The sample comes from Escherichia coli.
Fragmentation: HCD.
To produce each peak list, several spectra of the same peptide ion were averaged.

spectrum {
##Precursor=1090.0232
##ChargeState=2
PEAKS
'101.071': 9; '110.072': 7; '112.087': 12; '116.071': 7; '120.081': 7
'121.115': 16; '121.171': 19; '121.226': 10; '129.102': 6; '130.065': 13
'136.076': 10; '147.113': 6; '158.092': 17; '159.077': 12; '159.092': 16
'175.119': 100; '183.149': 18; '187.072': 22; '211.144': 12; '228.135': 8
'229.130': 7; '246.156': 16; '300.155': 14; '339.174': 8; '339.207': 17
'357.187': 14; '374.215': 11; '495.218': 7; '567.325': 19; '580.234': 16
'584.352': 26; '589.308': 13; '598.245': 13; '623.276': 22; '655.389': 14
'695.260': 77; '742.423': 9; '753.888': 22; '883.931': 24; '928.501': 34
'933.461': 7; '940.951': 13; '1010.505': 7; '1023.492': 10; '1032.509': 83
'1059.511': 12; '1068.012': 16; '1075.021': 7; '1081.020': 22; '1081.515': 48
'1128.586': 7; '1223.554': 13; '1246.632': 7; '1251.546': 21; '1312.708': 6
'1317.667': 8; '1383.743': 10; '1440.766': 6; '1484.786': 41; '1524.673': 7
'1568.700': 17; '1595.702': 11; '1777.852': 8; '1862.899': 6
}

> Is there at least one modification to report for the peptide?
Yes. Modification entry: a sodium ion in place of a proton on D7.

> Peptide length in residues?
Residues: 21.

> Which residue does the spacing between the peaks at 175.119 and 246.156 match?
The spacing of 71.037 matches alanine (A), whose residue mass is 71.037.

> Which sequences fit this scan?
DALNSGDTAALAEWSAPIQAR, carrying a sodium ion in place of a proton (+21.982 Da) at an undetermined site (very strong, 99%)

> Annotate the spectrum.
y1 (175.119) | y20²⁺ (1032.509) | b7 (695.260) | precursor-NH3²⁺ (1081.515) | y14 (1484.786) | y8 (928.501) | y5 (584.352) | b2 (187.072) | precursor-H2O²⁺ (1081.020) | b13 (1251.546) | y5-NH3 (567.325) | internal PI-CO (183.149) | internal PIQ (339.207) | y1-NH3 (158.092) | y2 (246.156) | immonium W (159.092) | b3 (300.155) | y3-NH3 (357.187) | y6 (655.389) | a13 (1223.554) | immonium R-NH3 (112.087) | internal PI (211.144) | a2 (159.077) | b16 (1595.702) | y3 (374.215) | y13 (1383.743) | y7 (742.423) | immonium Q (101.071) | internal LN (228.135) | y10 (1128.586) | y2-NH3 (229.130) | y12 (1312.708)